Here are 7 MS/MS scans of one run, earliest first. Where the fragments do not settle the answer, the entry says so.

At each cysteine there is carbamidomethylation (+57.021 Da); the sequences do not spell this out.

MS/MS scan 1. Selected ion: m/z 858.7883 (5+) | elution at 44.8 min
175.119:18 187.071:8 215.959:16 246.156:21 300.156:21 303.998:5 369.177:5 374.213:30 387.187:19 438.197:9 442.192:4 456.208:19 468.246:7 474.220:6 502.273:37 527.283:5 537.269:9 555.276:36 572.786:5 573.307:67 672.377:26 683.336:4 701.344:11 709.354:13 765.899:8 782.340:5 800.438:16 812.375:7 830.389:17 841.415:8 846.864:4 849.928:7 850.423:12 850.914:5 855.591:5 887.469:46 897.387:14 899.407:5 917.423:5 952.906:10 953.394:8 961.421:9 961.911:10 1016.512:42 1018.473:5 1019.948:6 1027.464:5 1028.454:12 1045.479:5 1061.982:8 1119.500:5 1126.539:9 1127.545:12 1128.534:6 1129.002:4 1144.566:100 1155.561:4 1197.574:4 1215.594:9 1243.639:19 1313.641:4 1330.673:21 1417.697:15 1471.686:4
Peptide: QSTEKPEEAPQ(+0.98)REPSCAEISLQTESGQAAEEGKDEGEEK
Match probability: 25%
Other contenders: Q(+0.98)STEKPEEAPQREPSCAEISLQTESGQAAEEGKDEGEEK (15%); QSTEKPEEAPQREPSCAEISLQ(+0.98)TESGQAAEEGKDEGEEK (10%)
Identified fragments (first sequence):
175.119 18 ?
187.071 8 ?
215.959 16 ?
246.156 21 ?
300.156 21 ?
303.998 5 ?
369.177 5 ?
374.213 30 ?
387.187 19 y(3)-H2O
438.197 9 ?
442.192 4 ?
456.208 19 b(8)-H2O²⁺
468.246 7 ?
474.220 6 ?
502.273 37 ?
527.283 5 ?
537.269 9 ?
555.276 36 ?
572.786 5 ?
573.307 67 ?
672.377 26 ?
683.336 4 ?
701.344 11 ?
709.354 13 ?
765.899 8 ?
782.340 5 y(15)²⁺
800.438 16 ?
812.375 7 y(23)³⁺
830.389 17 ?
841.415 8 ?
846.864 4 y(16)²⁺
849.928 7 ?
850.423 12 ?
850.914 5 ?
855.591 5 ?
887.469 46 ?
897.387 14 y(17)²⁺
899.407 5 ?
917.423 5 ?
952.906 10 y(18)-NH3²⁺
953.394 8 ?
961.421 9 y(18)²⁺
961.911 10 ?
1016.512 42 ?
1018.473 5 ?
1019.948 6 b(18)-NH3²⁺
1027.464 5 ?
1028.454 12 b(18)²⁺
1045.479 5 ?
1061.982 8 ?
1119.500 5 b(20)-H2O²⁺
1126.539 9 ?
1127.545 12 ?
1128.534 6 ?
1129.002 4 ?
1144.566 100 ?
1155.561 4 ?
1197.574 4 ?
1215.594 9 ?
1243.639 19 ?
1313.641 4 ?
1330.673 21 ?
1417.697 15 ?
1471.686 4 ?

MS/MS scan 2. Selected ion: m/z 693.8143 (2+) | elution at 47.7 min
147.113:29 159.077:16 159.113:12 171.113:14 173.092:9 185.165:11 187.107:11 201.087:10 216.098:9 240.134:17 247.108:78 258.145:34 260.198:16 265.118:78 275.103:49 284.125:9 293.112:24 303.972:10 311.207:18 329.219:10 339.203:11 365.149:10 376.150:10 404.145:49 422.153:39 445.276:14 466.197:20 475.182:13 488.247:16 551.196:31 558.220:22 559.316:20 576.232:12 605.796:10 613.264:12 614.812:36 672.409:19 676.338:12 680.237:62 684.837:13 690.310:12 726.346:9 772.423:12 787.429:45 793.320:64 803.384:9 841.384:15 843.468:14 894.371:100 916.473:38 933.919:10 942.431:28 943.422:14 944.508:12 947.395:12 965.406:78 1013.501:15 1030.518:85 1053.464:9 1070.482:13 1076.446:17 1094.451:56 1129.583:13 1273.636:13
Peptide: unknown

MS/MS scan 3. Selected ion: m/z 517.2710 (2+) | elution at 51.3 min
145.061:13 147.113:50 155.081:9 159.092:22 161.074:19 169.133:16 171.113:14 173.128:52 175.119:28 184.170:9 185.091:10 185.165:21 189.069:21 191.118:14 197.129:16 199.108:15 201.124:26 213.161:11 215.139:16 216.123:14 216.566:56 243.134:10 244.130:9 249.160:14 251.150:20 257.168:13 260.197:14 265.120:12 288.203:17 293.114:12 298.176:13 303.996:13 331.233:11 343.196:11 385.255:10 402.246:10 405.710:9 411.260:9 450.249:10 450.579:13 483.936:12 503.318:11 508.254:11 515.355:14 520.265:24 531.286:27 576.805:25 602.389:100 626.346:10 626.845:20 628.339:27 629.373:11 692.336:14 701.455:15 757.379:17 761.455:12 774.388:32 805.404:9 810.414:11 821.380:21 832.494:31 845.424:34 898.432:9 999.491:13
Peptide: YELPENIR
Match probability: 90%
Identified fragments:
145.061 13 ?
147.113 50 ?
155.081 9 ?
159.092 22 ?
161.074 19 ?
169.133 16 ?
171.113 14 ?
173.128 52 ?
175.119 28 y(1)
184.170 9 ?
185.091 10 ?
185.165 21 ?
189.069 21 ?
191.118 14 ?
197.129 16 ?
199.108 15 ?
201.124 26 ?
213.161 11 ?
215.139 16 ?
216.123 14 ?
216.566 56 ?
243.134 10 ?
244.130 9 ?
249.160 14 ?
251.150 20 ?
257.168 13 ?
260.197 14 ?
265.120 12 a(2)
288.203 17 y(2)
293.114 12 b(2)
298.176 13 ?
303.996 13 ?
331.233 11 ?
343.196 11 ?
385.255 10 ?
402.246 10 y(3)
405.710 9 ?
411.260 9 ?
450.249 10 ?
450.579 13 ?
483.936 12 ?
503.318 11 ?
508.254 11 ?
515.355 14 ?
520.265 24 ?
531.286 27 y(4)
576.805 25 ?
602.389 100 ?
626.346 10 ?
626.845 20 ?
628.339 27 y(5)
629.373 11 ?
692.336 14 ?
701.455 15 ?
757.379 17 ?
761.455 12 ?
774.388 32 ?
805.404 9 ?
810.414 11 ?
821.380 21 ?
832.494 31 ?
845.424 34 ?
898.432 9 ?
999.491 13 ?

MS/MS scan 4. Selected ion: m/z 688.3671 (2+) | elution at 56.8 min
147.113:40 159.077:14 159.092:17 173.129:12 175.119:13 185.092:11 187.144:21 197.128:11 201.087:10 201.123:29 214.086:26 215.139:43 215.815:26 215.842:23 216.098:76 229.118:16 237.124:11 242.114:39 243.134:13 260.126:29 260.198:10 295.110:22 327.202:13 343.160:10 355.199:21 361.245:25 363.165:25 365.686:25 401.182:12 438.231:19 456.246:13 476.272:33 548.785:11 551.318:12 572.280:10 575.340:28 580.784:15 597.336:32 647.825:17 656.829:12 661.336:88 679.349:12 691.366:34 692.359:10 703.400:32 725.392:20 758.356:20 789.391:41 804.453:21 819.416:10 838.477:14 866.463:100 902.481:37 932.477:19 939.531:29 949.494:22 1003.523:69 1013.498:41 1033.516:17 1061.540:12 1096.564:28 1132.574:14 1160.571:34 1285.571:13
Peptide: SATITLQPM(+15.99)EIR
Match probability: 75%
Other contenders: SATITLQP(+15.99)MEIR (20%)
Identified fragments (first sequence):
147.113 40 ?
159.077 14 b(2)
159.092 17 ?
173.129 12 ?
175.119 13 y(1)
185.092 11 ?
187.144 21 ?
197.128 11 ?
201.087 10 ?
201.123 29 ?
214.086 26 ?
215.139 43 ?
215.815 26 ?
215.842 23 ?
216.098 76 ?
229.118 16 ?
237.124 11 ?
242.114 39 b(3)-H2O
243.134 13 ?
260.126 29 b(3)
260.198 10 ?
295.110 22 ?
327.202 13 ?
343.160 10 ?
355.199 21 b(4)-H2O
361.245 25 ?
363.165 25 ?
365.686 25 ?
401.182 12 ?
438.231 19 ?
456.246 13 b(5)-H2O
476.272 33 ?
548.785 11 ?
551.318 12 ?
572.280 10 ?
575.340 28 ?
580.784 15 ?
597.336 32 y(5)-CH4SO
647.825 17 ?
656.829 12 ?
661.336 88 y(5)
679.349 12 ?
691.366 34 ?
692.359 10 ?
703.400 32 ?
725.392 20 y(6)-CH4SO
758.356 20 ?
789.391 41 y(6)
804.453 21 ?
819.416 10 ?
838.477 14 y(7)-CH4SO
866.463 100 ?
902.481 37 y(7)
932.477 19 ?
939.531 29 y(8)-CH4SO
949.494 22 ?
1003.523 69 y(8)
1013.498 41 ?
1033.516 17 ?
1061.540 12 ?
1096.564 28 ?
1132.574 14 ?
1160.571 34 ?
1285.571 13 ?

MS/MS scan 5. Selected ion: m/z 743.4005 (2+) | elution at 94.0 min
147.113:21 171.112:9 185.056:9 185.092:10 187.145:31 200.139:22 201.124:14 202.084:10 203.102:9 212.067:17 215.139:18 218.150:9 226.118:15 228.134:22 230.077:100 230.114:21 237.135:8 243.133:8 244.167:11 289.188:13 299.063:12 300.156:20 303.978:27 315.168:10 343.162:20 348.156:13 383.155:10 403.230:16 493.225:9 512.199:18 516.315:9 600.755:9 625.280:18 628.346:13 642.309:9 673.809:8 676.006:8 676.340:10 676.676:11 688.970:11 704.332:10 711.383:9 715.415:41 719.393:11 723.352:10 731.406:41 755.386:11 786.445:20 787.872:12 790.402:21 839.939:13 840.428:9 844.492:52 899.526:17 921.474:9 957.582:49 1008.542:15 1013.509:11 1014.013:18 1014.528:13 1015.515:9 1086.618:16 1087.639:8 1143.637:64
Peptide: NN(+0.98)LGELINTLNAAK
Match probability: 95%
Other contenders: N(+0.98)NLGELINTLNAAK (5%)
Identified fragments (first sequence):
147.113 21 y(1)
171.112 9 internal LG
185.056 9 ?
185.092 10 ?
187.145 31 internal TL-CO
200.139 22 y(2)-H2O
201.124 14 y(2)-NH3
202.084 10 a(2)
203.102 9 ?
212.067 17 b(2)-H2O
215.139 18 internal TL
218.150 9 y(2)
226.118 15 ?
228.134 22 internal IN
230.077 100 b(2)
230.114 21 ?
237.135 8 ?
243.133 8 internal EL
244.167 11 ?
289.188 13 y(3)
299.063 12 ?
300.156 20 internal LGE
303.978 27 ?
315.168 10 a(3)
343.162 20 b(3)
348.156 13 ?
383.155 10 b(4)-NH3
403.230 16 y(4)
493.225 9 ?
512.199 18 b(5)-NH3
516.315 9 y(5)
600.755 9 ?
625.280 18 b(6)-NH3
628.346 13 ?
642.309 9 b(6)
673.809 8 ?
676.006 8 ?
676.340 10 ?
676.676 11 ?
688.970 11 ?
704.332 10 ?
711.383 9 ?
715.415 41 ?
719.393 11 ?
723.352 10 ?
731.406 41 y(7)
755.386 11 ?
786.445 20 ?
787.872 12 ?
790.402 21 ?
839.939 13 ?
840.428 9 ?
844.492 52 y(8)
899.526 17 ?
921.474 9 ?
957.582 49 y(9)
1008.542 15 ?
1013.509 11 ?
1014.013 18 ?
1014.528 13 ?
1015.515 9 ?
1086.618 16 y(10)
1087.639 8 ?
1143.637 64 y(11)

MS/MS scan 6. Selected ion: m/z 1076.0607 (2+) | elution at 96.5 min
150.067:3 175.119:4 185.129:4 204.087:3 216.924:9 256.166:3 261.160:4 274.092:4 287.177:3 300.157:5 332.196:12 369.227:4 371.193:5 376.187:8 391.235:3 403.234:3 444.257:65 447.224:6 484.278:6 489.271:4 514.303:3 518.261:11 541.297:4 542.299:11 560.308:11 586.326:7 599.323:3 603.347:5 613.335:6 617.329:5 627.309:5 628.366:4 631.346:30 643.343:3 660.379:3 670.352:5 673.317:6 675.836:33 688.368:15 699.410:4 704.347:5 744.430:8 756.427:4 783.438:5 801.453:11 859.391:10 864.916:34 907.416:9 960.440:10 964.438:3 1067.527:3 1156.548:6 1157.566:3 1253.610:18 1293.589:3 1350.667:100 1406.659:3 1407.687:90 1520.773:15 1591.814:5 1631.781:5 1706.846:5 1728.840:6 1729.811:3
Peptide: ALFLDALGPPPVTGEGGDP(+15.99)GVR
Match probability: 70%
Identified fragments:
150.067 3 ?
175.119 4 y(1)
185.129 4 b(2)
204.087 3 ?
216.924 9 ?
256.166 3 ?
261.160 4 internal LF
274.092 4 ?
287.177 3 ?
300.157 5 internal LDA
332.196 12 b(3)
369.227 4 ?
371.193 5 ?
376.187 8 internal FLD
391.235 3 internal PPPV
403.234 3 ?
444.257 65 y(4)
447.224 6 internal FLDA
484.278 6 ?
489.271 4 internal LFLD
514.303 3 ?
518.261 11 ?
541.297 4 ?
542.299 11 b(5)-H2O
560.308 11 b(5)
586.326 7 ?
599.323 3 ?
603.347 5 a(6)
613.335 6 b(6)-H2O
617.329 5 ?
627.309 5 y(13)²⁺
628.366 4 ?
631.346 30 b(6)
643.343 3 ?
660.379 3 ?
670.352 5 ?
673.317 6 ?
675.836 33 y(14)²⁺
688.368 15 ?
699.410 4 ?
704.347 5 y(15)²⁺
744.430 8 b(7)
756.427 4 ?
783.438 5 b(8)-H2O
801.453 11 b(8)
859.391 10 y(9)
864.916 34 ?
907.416 9 ?
960.440 10 y(10)
964.438 3 ?
1067.527 3 ?
1156.548 6 ?
1157.566 3 ?
1253.610 18 y(13)
1293.589 3 ?
1350.667 100 y(14)
1406.659 3 ?
1407.687 90 y(15)
1520.773 15 y(16)
1591.814 5 y(17)
1631.781 5 ?
1706.846 5 y(18)
1728.840 6 ?
1729.811 3 ?

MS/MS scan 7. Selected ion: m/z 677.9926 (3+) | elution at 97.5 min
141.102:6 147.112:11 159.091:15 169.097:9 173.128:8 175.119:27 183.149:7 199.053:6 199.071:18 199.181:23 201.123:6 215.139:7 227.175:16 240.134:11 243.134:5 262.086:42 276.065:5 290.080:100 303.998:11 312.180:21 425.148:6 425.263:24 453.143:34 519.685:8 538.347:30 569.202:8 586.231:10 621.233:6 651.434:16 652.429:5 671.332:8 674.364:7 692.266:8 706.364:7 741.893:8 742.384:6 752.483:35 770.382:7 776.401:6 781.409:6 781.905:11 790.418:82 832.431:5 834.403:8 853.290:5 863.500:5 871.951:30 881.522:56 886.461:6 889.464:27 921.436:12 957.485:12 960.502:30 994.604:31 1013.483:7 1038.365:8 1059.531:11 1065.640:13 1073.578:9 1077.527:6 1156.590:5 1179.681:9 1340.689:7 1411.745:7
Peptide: CEYPAACN(+0.98)ALETLLIHR
Match probability: 95%
Identified fragments:
141.102 6 internal PA-CO
147.112 11 ?
159.091 15 ?
169.097 9 internal PA
173.128 8 ?
175.119 27 y(1)
183.149 7 ?
199.053 6 ?
199.071 18 ?
199.181 23 internal LL-CO
201.123 6 ?
215.139 7 internal TL
227.175 16 internal LL
240.134 11 internal PAA
243.134 5 internal LE
262.086 42 a(2)
276.065 5 internal CN(+0.98)
290.080 100 b(2)
303.998 11 ?
312.180 21 y(2)
425.148 6 a(3)
425.263 24 y(3)
453.143 34 b(3)
519.685 8 ?
538.347 30 y(4)
569.202 8 ?
586.231 10 internal PAACN(+0.98)A
621.233 6 b(5)
651.434 16 y(5)
652.429 5 ?
671.332 8 ?
674.364 7 ?
692.266 8 b(6)
706.364 7 y(12)²⁺
741.893 8 y(13)²⁺
742.384 6 ?
752.483 35 y(6)
770.382 7 ?
776.401 6 ?
781.409 6 y(14)-H2O²⁺
781.905 11 y(14)-NH3²⁺
790.418 82 y(14)²⁺
832.431 5 ?
834.403 8 ?
853.290 5 ?
863.500 5 y(7)-H2O
871.951 30 y(15)²⁺
881.522 56 y(7)
886.461 6 ?
889.464 27 ?
921.436 12 ?
957.485 12 ?
960.502 30 ?
994.604 31 y(8)
1013.483 7 ?
1038.365 8 b(9)
1059.531 11 ?
1065.640 13 y(9)
1073.578 9 ?
1077.527 6 ?
1156.590 5 ?
1179.681 9 ?
1340.689 7 y(11)
1411.745 7 y(12)

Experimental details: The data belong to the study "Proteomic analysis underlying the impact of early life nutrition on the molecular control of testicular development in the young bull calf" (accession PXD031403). Taxon: Bos taurus. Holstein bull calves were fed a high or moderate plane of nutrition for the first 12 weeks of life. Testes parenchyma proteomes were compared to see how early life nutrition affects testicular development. Recorded for this sample: material: testes parenchyma. The protease here was trypsin. Run on Q Exactive, fragmented with HCD.